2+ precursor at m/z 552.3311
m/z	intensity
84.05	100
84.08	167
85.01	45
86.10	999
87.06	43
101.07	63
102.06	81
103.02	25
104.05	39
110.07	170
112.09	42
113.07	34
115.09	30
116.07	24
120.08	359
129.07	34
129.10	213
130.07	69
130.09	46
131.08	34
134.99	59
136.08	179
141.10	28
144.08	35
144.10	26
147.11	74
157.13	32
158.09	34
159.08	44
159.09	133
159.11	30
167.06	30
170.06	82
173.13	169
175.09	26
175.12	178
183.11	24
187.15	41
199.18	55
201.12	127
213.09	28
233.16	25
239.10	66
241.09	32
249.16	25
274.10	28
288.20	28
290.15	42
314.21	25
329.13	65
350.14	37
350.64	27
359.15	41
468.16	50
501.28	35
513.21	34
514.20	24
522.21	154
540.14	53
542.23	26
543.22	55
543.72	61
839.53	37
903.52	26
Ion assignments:
86.10 → imm L/I
175.12 → y1
173.13 → a2
201.12 → b2
84.05 → imm E-H2O
102.06 → imm E
112.09 → imm R-NH3
104.05 → imm M
158.09 → y1-NH3
288.20 → y2
314.21 → b3
183.11 → b2-H2O
Proposed peptides:
1) TVLIM(ox)ELIR [95%]
Calculated mass: 1102.6420 Da; Precursor mass error: +5.1 ppm; Explained intensity: 37%; Cleavages seen: 4 of 8; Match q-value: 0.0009; Observed mass: 1102.648 Da

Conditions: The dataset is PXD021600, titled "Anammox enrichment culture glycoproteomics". The study covers Candidatus Kuenenia stuttgartensis and Candidatus Brocadia sapporoensis. Sample details: material: enrichment culture biomass. Proteins were cut into peptides with trypsin. MS/MS on Q Exactive, fragmentation by HCD.